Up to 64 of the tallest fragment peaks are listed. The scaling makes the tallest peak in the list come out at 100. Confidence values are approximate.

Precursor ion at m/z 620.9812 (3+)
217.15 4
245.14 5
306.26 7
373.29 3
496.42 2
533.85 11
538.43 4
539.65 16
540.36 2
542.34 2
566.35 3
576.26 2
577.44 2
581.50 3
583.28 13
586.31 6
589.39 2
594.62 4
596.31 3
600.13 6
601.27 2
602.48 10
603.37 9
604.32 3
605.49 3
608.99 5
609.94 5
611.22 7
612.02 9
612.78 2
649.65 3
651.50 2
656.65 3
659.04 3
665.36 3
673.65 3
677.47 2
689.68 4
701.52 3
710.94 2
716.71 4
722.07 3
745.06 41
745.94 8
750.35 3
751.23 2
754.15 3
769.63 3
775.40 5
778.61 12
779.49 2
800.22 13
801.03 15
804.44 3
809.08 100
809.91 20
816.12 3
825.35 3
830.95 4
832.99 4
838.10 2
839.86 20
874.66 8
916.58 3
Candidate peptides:
* LMQGDQILAVNKEDMR	almost certain, 99%
Elemental formula: C77H133N23O26S2 | Theoretical neutral mass: 1859.9234 Da | Precursor error: -0.8 ppm | Share of listed intensity explained: 49% | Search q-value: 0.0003 | Measured neutral mass: 1859.922 Da
Assigned peaks: y2 at 306.26 | y9++ at 538.43 | y13++ at 745.06 | y14++ at 809.08 | y14+++ at 539.65 | b2 at 245.14 | b3 at 373.29 | b14++ at 778.61 | y14-H2O+++ at 533.85 | a2 at 217.15 | b11-H2O++ or y15+++ at 583.28 | y14-H2O++ or y14-NH3++ at 800.22

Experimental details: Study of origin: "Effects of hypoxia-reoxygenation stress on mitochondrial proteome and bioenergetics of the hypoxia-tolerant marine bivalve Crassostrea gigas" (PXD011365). The sample comes from Magallana gigas. Conditions of this sample: material: gill mitochondria; extract: phosphoprotein-enriched mitochondrial proteins. Proteolytic enzyme: trypsin. Expect fragment mass errors of up to 0.5 m/z.